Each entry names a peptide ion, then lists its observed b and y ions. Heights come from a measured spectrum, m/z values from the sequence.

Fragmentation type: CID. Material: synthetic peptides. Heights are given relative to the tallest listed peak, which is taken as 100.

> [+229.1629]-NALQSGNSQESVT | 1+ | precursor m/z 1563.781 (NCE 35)
528.334 14 b3; 656.393 38 b4; 743.425 18 b5; 800.446 9 b6; 914.489 32 b7; 1001.521 20 b8;
1036.454 2 y10; 1129.580 39 b9; 1258.623 78 b10; 1345.655 82 b11; 1444.723 100 b12

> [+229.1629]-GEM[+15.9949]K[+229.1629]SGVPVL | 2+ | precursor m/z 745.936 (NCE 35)
231.170 2 y2; 287.192 1 b1; 328.223 15 y3; 416.234 6 b2; 464.805 4 y7^2; 504.283 3 b5^2;
532.794 16 b6^2; 582.328 93 b7^2; 602.844 2 y9^2; 630.855 8 b8^2; 680.389 100 b9^2; 928.603 3 y7;
1007.560 1 b5; 1064.581 2 b6; 1075.638 3 y8; 1163.649 35 b7; 1204.681 2 y9; 1260.702 8 b8

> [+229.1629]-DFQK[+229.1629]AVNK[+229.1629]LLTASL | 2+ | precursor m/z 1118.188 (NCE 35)
345.197 11 b1; 492.266 7 b2; 620.324 3 b3; 631.369 1 b7^2; 808.529 7 y11^2; 809.998 42 b8^2;
866.540 100 b9^2; 872.558 6 y12^2; 923.082 75 b10^2; 946.093 73 y13^2; 973.606 82 b11^2; 974.645 13 y7;
977.582 17 b4; 1009.124 77 b12^2; 1048.619 14 b5; 1052.640 62 b13^2; 1088.688 17 y8; 1147.688 15 b6;
1187.756 5 y9; 1258.793 9 y10; 1261.730 9 b7; 1616.051 5 y11; 1618.988 2 b8; 1732.073 2 b9;
1744.110 2 y12; 1891.178 4 y13

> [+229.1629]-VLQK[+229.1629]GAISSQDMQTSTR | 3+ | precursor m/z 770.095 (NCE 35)
329.239 18 b1; 363.199 2 y3; 442.323 12 b2; 464.246 24 y4; 492.834 19 b5^2; 528.352 57 b6^2;
570.381 25 b3; 584.895 42 b7^2; 592.305 6 y5; 627.293 2 y11^2; 628.411 20 b8^2; 662.812 6 y12^2;
671.927 15 b9^2; 691.322 2 y13^2; 723.345 100 y6; 735.956 14 b10^2; 793.469 94 b11^2; 838.372 14 y7;
858.990 13 b12^2; 869.951 11 y14^2; 923.019 13 b13^2; 927.639 4 b4; 933.981 21 y15^2; 966.431 10 y8;
973.543 10 b14^2; 984.661 2 b5; 990.523 71 y16^2; 1017.059 5 b15^2; 1053.463 19 y9; 1055.698 10 b6;
1067.583 25 b16^2; 1140.495 42 y10; 1168.782 4 b7; 1253.579 13 y11; 1255.814 2 b8; 1324.616 4 y12;
1381.638 14 y13

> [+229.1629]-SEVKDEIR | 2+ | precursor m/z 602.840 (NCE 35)
175.119 13 y1; 288.203 6 y2; 330.687 3 y5^2; 394.721 1 b5^2; 417.246 8 y3; 444.743 2 y7^2;
446.245 2 b2; 459.243 3 b6^2; 515.785 4 b7^2; 532.273 6 y4; 545.313 78 b3; 660.367 100 y5;
673.408 1 b4; 759.436 1 y6; 788.435 6 b5; 917.478 70 b6; 1030.562 47 b7